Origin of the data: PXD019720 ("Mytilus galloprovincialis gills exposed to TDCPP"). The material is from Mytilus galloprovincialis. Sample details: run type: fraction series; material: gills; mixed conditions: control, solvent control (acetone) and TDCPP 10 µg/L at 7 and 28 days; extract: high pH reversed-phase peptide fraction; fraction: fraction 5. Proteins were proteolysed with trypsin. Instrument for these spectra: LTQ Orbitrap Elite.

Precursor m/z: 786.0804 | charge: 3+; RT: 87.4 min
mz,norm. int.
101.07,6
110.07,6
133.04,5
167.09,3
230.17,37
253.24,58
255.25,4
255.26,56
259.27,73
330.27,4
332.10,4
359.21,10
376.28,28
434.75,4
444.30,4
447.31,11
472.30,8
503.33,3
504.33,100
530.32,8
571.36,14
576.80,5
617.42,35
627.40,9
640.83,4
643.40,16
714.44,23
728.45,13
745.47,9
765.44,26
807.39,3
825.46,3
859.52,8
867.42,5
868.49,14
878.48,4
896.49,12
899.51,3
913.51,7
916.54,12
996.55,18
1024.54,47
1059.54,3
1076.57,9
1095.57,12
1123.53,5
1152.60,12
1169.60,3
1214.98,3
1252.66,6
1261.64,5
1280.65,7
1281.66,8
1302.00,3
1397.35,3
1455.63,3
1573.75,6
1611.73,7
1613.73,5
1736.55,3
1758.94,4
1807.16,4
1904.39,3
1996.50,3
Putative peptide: [TMT6plex]-EIVH[Carbamidomethyl]MQAGQC[Carbamidomethyl]GNQIGAK[TMT6plex]
Probability correct: 90%
Modifications: a TMT 6/10/11-plex tag on the N-terminus, carbamidomethylation on H4, carbamidomethylation on C10 and a TMT 6/10/11-plex tag on K17 | Calculated monoisotopic mass: 2355.2193 Da | Mass error: +0.0 ppm | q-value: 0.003 | Neutral mass: 2355.219 Da
Marked peaks: 101.07 Imm-Q, 110.07 Imm-H, 133.04 Imm-C(cam), 230.17 cleaved tag, 332.10 int(C[Carbamidomethyl]GN), 359.21 b1, 376.28 y1, 444.30 a2, 447.31 y2, 472.30 b2, 504.33 y3, 571.36 b3, 576.80 b8²⁺, 617.42 y4, 640.83 b9²⁺, 728.45 y5-NH3, 745.47 y5, 765.44 b4, 859.52 y6, 868.49 a5, 878.48 b5-H2O, 896.49 b5, 899.51 y7-NH3, 916.54 y7, 996.55 a6, 1024.54 b6, 1059.54 y8-NH3, 1076.57 y8, 1095.57 b7, 1152.60 b8, 1252.66 a9, 1261.64 y10, 1280.65 b9, 1281.66 b9 13C